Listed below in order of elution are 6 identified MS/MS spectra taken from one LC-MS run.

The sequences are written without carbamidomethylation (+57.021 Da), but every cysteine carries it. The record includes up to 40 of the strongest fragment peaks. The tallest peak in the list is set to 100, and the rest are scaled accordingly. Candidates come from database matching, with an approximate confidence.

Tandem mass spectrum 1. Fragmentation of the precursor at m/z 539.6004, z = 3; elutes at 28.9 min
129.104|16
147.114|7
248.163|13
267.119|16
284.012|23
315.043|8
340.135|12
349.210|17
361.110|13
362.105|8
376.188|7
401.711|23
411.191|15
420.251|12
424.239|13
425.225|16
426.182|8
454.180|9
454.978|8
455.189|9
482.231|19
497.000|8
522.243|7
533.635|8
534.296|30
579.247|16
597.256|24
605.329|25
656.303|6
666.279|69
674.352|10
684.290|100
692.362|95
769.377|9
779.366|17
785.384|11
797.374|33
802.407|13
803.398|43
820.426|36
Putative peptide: PPSEAN[+0.9840]SIQSANATTK (near certain, 99%)
Peak annotations: y1-H2O (129.10) | y1 (147.11) | y2 (248.16) | y3 (349.21) | y8-H2O^2 (401.71) | b4 (411.19) | y4 (420.25) | b5 (482.23) | y5 (534.30) | b6-H2O (579.25) | b6 (597.26) | y6 (605.33) | b7-H2O (666.28) | y7-H2O (674.35) | b7 (684.29) | y7 (692.36) | a8 (769.38) | b8-H2O (779.37) | b8 (797.37) | y8-H2O (802.41) | y8-NH3 (803.40) | y8 (820.43)

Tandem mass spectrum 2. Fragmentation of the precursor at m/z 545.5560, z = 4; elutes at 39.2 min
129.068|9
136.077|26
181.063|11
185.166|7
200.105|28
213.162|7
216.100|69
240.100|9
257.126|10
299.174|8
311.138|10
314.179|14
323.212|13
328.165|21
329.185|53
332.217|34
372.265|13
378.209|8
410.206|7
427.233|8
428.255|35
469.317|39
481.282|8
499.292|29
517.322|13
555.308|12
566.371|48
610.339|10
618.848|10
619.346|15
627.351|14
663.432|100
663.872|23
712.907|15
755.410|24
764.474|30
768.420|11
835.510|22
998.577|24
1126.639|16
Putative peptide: SQLVAQQVAQQYATPPPPKK (near certain, 99%)
Peak annotations: immonium Y (136.08) | internal LV-CO (185.17) | internal AQ (200.11) | internal LV (213.16) | b2 (216.10) | internal QQ (257.13) | internal VAQ (299.17) | internal PPK (323.21) | internal AQQ (328.17) | b3 (329.19) | y6^2 (332.22) | y3 (372.27) | internal VAQQ (427.23) | b4 (428.26) | y4 (469.32) | b5-H2O (481.28) | b5 (499.29) | internal PPPPK (517.32) | y10-NH3^2 (555.31) | y5 (566.37) | y11-H2O^2 (618.85) | y11-H2O^2 13C (619.35) | b6 (627.35) | y6 (663.43) | y13^2 (712.91) | b7 (755.41) | y7 (764.47) | y14-NH3^2 (768.42) | y8 (835.51) | y9 (998.58) | y10 (1126.64)

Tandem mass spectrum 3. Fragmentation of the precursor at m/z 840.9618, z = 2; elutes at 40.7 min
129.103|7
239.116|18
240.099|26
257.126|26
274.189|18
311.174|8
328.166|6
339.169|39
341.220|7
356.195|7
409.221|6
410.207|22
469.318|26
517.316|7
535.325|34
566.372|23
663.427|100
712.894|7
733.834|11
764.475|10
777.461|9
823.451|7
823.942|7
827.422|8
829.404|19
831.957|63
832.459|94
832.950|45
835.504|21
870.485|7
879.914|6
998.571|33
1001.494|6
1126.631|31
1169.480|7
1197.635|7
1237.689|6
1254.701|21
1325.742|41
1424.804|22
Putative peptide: QQVAQQYATPPPPKK (near certain, 99%)
Peak annotations: y1-H2O (129.10) | b2-H2O (239.12) | b2-NH3 (240.10) | b2 (257.13) | internal AQQ (328.17) | b3-NH3 (339.17) | b3 (356.20) | b4-H2O (409.22) | b4-NH3 (410.21) | y4 (469.32) | internal PPPPK (517.32) | y5 (566.37) | y6 (663.43) | y13^2 (712.89) | y7 (764.48) | b7-NH3 (829.40) | precursor-H2O^2 (831.96) | precursor-NH3^2 (832.46) | y8 (835.50) | y9 (998.57) | b9-NH3 (1001.49) | y10 (1126.63) | y11-NH3 (1237.69) | y11 (1254.70) | y12 (1325.74) | y13 (1424.80)

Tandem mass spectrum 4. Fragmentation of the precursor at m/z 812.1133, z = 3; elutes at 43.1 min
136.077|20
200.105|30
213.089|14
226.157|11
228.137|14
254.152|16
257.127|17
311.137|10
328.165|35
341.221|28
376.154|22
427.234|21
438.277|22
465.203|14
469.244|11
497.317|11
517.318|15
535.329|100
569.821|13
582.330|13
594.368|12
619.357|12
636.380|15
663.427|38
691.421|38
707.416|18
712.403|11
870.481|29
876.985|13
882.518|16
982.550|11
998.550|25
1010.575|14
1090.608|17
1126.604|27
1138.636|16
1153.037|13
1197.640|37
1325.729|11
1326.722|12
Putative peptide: RINSQLVAQQVAQQYATPPPPK (near certain, 99%)
Peak annotations: immonium Y (136.08) | internal AQ (200.11) | y2-H2O (226.16) | internal IN (228.14) | internal QQ (257.13) | internal AQQ (328.17) | y3 (341.22) | y8-NH3^2 (427.23) | y4 (438.28) | y5 (535.33) | b10^2 (569.82) | b11^2 (619.36) | y6 (636.38) | y7 (707.42) | b6 (712.40) | y8 (870.48) | b8 (882.52) | y18^2 (982.55) | y9 (998.55) | b9 (1010.58) | y10 (1126.60) | b10 (1138.64) | y11 (1197.64)

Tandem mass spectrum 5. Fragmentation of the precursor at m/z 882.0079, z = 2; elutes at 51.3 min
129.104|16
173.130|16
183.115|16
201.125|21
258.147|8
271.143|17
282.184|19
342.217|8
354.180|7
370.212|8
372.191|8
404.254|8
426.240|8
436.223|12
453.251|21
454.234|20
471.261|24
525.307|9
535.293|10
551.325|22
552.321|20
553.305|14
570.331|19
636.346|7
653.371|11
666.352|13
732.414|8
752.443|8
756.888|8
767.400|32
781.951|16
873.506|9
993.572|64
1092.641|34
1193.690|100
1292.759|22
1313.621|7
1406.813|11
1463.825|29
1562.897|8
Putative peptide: VTVGNVTVIITDFKEK (near certain, 99%)
Peak annotations: y1-H2O (129.10) | a2 (173.13) | b2-H2O (183.12) | b2 (201.13) | y2-H2O (258.15) | internal VGN (271.14) | b3-H2O (282.18) | internal VGNV (370.21) | internal TVGN (372.19) | y3 (404.25) | b5-H2O (453.25) | b5-NH3 (454.23) | b5 (471.26) | y4 (551.33) | b6-H2O (552.32) | b6-NH3 (553.31) | b6 (570.33) | b7-H2O (653.37) | y5 (666.35) | y13^2 (732.41) | b8-H2O (752.44) | y6 (767.40) | y14^2 (781.95) | y8 (993.57) | y9 (1092.64) | y10 (1193.69) | y11 (1292.76) | y12 (1406.81) | y13 (1463.83) | y14 (1562.90)

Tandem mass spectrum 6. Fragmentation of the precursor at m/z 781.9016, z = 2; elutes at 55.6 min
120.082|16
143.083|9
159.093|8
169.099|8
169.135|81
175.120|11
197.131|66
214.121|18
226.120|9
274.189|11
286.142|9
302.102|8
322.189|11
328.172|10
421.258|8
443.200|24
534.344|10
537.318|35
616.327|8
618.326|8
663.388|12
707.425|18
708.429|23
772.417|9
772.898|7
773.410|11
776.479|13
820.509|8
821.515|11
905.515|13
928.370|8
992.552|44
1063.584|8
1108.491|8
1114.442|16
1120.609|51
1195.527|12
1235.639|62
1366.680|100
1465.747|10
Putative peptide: PVMDGASEIELVFR (near certain, 99%)
Peak annotations: immonium F (120.08) | a2 (169.14) | y1 (175.12) | b2 (197.13) | y2 (322.19) | b3 (328.17) | y3 (421.26) | b4 (443.20) | y4 (534.34) | y11^2 (618.33) | y5 (663.39) | precursor-H2O^2 (772.90) | y6 (776.48) | y7 (905.52) | y8 (992.55) | y9 (1063.58) | y10 (1120.61) | y11 (1235.64) | y12 (1366.68) | y13 (1465.75)

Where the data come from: The sample was prepared from Homo sapiens. Fragmentation by HCD.